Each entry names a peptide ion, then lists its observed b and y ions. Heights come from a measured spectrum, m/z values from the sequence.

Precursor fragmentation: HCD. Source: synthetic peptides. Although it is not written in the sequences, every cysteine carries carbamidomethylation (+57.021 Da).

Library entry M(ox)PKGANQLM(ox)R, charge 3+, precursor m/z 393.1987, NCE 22
175.119 | 10 y1
218.123 | 13 y3^2+
308.150 | 16 b6^2+
322.154 | 100 y2
372.179 | 17 b7^2+
435.238 | 82 y3
501.249 | 13 b5
515.777 | 52 y9^2+
563.297 | 19 y4
615.292 | 17 b6
743.350 | 19 b7

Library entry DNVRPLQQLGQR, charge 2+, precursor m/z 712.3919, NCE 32
175.119 | 17 y1
230.077 | 19 b2
329.146 | 5 b3
360.199 | 4 y3
412.225 | 2 b7^2+
470.272 | 4 y8^2+
473.283 | 4 y4
476.254 | 2 b8^2+
485.247 | 16 b4
548.323 | 2 y9^2+
597.857 | 3 y10^2+
601.342 | 3 y5
654.878 | 100 y11^2+
695.383 | 5 b6
729.400 | 4 y6
823.442 | 6 b7
939.537 | 44 y8
951.501 | 7 b8
1064.585 | 5 b9
1121.606 | 4 b10
1249.665 | 9 b11

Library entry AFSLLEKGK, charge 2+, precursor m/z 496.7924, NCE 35
147.113 | 52 y1
204.134 | 27 y2
219.113 | 52 b2
306.145 | 23 b3
332.229 | 30 y3
387.740 | 19 y7^2+
419.229 | 8 b4
461.272 | 48 y4
461.274 | 48 y8^2+
574.356 | 63 y5
687.440 | 29 y6
774.472 | 100 y7

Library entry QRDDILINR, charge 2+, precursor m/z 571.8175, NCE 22
175.119 | 54 y1
285.167 | 20 b2
289.162 | 14 y2
400.194 | 26 b3
402.246 | 11 y3
515.221 | 94 b4
515.330 | 12 y4
628.305 | 16 b5
628.414 | 100 y5
741.389 | 20 b6
743.441 | 25 y6
854.473 | 32 b7
858.468 | 37 y7
968.516 | 37 b8

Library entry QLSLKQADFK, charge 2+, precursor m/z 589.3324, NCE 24
147.113 | 11 y1
242.150 | 14 b2
294.181 | 100 y2
329.182 | 3 b3
409.208 | 3 y3
425.245 | 3 y7^2+
442.266 | 2 b4
468.761 | 9 y8^2+
480.245 | 5 y4
516.280 | 3 b9^2+
525.303 | 5 y9^2+
570.361 | 2 b5
608.304 | 9 y5
698.420 | 1 b6
736.399 | 9 y6
849.483 | 7 y7
884.484 | 44 b8
936.515 | 35 y8
1031.552 | 5 b9

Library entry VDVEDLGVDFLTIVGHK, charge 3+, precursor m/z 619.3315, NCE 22
147.113 | 1 y1
215.103 | 47 b2
284.172 | 1 y2
314.171 | 13 b3
327.700 | 1 y6^2+
341.193 | 4 y3
384.242 | 1 y7^2+
440.262 | 4 y4
443.214 | 7 b4
457.777 | 2 y8^2+
515.290 | 2 y9^2+
553.346 | 3 y5
558.241 | 3 b5
564.824 | 2 y10^2+
593.335 | 25 y11^2+
649.877 | 15 y12^2+
654.393 | 8 y6
671.325 | 3 b6
707.390 | 44 y13^2+
728.346 | 3 b7
767.477 | 3 y7
771.912 | 69 y14^2+
821.446 | 100 y15^2+
827.415 | 1 b8
855.441 | 1 b16^2+
878.959 | 47 y16^2+
914.546 | 3 y8
942.441 | 2 b9
1029.573 | 6 y9
1089.510 | 1 b10
1128.641 | 1 y10
1185.663 | 3 y11
1202.594 | 1 b11
1298.747 | 1 y12
1413.774 | 1 y13
1416.726 | 1 b13

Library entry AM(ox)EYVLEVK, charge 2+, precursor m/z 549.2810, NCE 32
147.113 | 100 y1
219.080 | 61 b2
246.181 | 53 y2
348.122 | 24 b3
375.224 | 26 y3
488.308 | 32 y4
513.762 | 21 y8^2+
750.440 | 41 y6
879.482 | 98 y7

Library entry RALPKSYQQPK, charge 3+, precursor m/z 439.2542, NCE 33
147.113 | 7 y1
228.146 | 12 b2
244.166 | 27 y2
283.692 | 2 b5^2+
327.208 | 7 b6^2+
332.177 | 1 y5^2+
341.230 | 100 b3
372.224 | 4 y3
375.693 | 1 y6^2+
408.740 | 2 b7^2+
438.282 | 4 b4
439.740 | 1 y7^2+
472.769 | 3 b8^2+
488.267 | 2 y8^2+
500.283 | 8 y4
536.799 | 2 b9^2+
566.377 | 14 b5
585.325 | 1 b10^2+
653.409 | 2 b6
663.346 | 11 y5
750.378 | 26 y6
816.473 | 1 b7
878.473 | 3 y7
944.531 | 1 b8
975.526 | 1 y8